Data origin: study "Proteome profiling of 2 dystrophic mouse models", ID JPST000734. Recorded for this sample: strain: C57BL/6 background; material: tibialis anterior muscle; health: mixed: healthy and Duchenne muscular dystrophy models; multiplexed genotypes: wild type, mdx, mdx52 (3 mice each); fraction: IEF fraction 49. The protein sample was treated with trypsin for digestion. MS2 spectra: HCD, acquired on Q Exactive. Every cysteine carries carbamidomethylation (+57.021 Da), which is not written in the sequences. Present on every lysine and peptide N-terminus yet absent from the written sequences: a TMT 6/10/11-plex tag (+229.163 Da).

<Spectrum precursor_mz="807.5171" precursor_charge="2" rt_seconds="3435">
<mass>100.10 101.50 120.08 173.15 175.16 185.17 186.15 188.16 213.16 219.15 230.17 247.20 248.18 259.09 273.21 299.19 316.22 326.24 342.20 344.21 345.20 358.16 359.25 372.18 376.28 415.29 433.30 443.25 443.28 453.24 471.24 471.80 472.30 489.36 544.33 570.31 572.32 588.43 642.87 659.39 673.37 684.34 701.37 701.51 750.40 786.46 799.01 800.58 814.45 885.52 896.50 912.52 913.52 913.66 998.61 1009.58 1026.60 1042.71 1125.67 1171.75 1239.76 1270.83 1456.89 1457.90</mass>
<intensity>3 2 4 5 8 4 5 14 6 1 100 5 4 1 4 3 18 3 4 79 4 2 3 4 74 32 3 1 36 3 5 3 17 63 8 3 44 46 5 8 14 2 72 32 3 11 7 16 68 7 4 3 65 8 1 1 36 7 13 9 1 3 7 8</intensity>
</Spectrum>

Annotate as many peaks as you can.
| m/z | ion |
|---|---|
| 230.17 | whole tag |
| 344.21 | b1 |
| 376.28 | y1 |
| 701.37 | b4 |
| 814.45 | b5 |
| 913.52 | b6 |
| 489.36 | y2 |
| 588.43 | y3 |
| 572.32 | b3 |
| 1026.60 | b7 |
| 443.28 | b2 |
| 701.51 | y4 |
| 415.29 | a2 |
| 316.22 | a1 |
| 800.58 | y5 |
| 673.37 | a4 |
| 1125.67 | b8 |
| 786.46 | a5 |
| 1171.75 | y8 |
| 544.33 | a3 |
| 885.52 | a6 |
| 799.01 | p-NH3^2+ |
| 1042.71 | y7 |
| 213.16 | int. LV |
| 471.24 | int. VEEL |
| 896.50 | b6-NH3 |
| 372.18 | int. EEL |
| 185.17 | int. LV-CO |
| 342.20 | int. ELV |
| 359.25 | y1-NH3 |
| 1270.83 | y9 |
| 326.24 | int. LVI |
| 684.34 | b4-NH3 |
| 358.16 | int. VEE |
| 998.61 | a7 |
| 259.09 | int. EE |
| 1009.58 | b7-NH3 |

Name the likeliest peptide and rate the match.
  NVEELVIVLK	almost certain

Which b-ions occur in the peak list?
b1, b2, b3, b4, b5, b6, b7 and b8.

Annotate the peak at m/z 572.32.
m/z: 572.32 | Ion: b3 | Description: the first 3 residues (NVE), charge 1+